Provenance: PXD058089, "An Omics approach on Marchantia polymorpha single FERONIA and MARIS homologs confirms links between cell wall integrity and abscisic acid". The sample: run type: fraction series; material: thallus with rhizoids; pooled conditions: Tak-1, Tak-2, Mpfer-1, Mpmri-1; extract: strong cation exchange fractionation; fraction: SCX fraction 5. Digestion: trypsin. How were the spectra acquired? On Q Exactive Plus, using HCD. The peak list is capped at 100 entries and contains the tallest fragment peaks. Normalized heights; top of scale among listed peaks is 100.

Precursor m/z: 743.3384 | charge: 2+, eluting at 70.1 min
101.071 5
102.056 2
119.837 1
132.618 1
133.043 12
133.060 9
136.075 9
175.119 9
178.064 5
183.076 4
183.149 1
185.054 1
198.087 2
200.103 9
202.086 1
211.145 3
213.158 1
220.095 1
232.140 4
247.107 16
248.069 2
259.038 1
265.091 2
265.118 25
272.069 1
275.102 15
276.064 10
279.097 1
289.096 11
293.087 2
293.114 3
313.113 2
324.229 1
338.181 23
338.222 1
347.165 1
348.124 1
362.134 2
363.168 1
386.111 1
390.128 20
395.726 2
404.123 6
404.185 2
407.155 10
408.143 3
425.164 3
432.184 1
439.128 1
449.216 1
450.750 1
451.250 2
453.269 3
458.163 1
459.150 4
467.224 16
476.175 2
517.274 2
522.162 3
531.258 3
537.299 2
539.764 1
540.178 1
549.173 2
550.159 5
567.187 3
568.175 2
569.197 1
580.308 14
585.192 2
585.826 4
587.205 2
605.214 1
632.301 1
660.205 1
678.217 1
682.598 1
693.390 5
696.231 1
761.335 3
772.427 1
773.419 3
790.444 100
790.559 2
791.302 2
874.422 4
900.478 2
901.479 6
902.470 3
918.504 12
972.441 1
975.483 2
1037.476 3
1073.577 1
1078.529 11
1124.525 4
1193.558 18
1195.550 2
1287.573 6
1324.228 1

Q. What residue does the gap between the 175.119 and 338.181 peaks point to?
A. It works out to 163.062, which fits tyrosine (Y) (residue mass 163.063).

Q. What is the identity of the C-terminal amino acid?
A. R, that is, arginine.

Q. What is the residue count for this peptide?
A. A total of 11 residues.

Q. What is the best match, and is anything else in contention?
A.
1. EYDC[+57.0215]QPLLEYR 0.99

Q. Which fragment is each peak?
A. 101.071 (imm Q); 102.056 (a1); 133.043 (imm C(cam)); 136.075 (imm Y); 175.119 (y1); 183.149 (PL-CO internal); 211.145 (PL internal); 248.069 (DC[+57.0215]-CO internal); 265.118 (a2); 275.102 (b2-H2O); 276.064 (DC[+57.0215] internal); 279.097 (YD internal); 289.096 (C[+57.0215]Q internal); 293.114 (b2); 324.229 (PLL internal); 338.181 (y2); 390.128 (b3-H2O); 395.726 (y6²⁺); 404.123 (DC[+57.0215]Q internal); 408.143 (b3); 439.128 (YDC[+57.0215] internal); 449.216 (y3-H2O); 450.750 (y7-H2O²⁺); 453.269 (PLLE internal); 467.224 (y3); 531.258 (y8-NH3²⁺); 539.764 (y8²⁺); 540.178 (a4); 550.159 (b4-H2O); 567.187 (YDC[+57.0215]Q internal); 568.175 (b4); 580.308 (y4); 678.217 (b5-H2O); 693.390 (y5); 696.231 (b5); 772.427 (y6-H2O); 773.419 (y6-NH3); 790.444 (y6); 901.479 (y7-NH3); 918.504 (y7); 1078.529 (y8); 1193.558 (y9)

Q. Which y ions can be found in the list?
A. y1, y2, y3, y4, y5, y6, y7, y8 and y9.

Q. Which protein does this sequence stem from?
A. Vacuolar proton pump subunit B (Mp_5g10970, A0AAF6BH44), residues 10 to 20.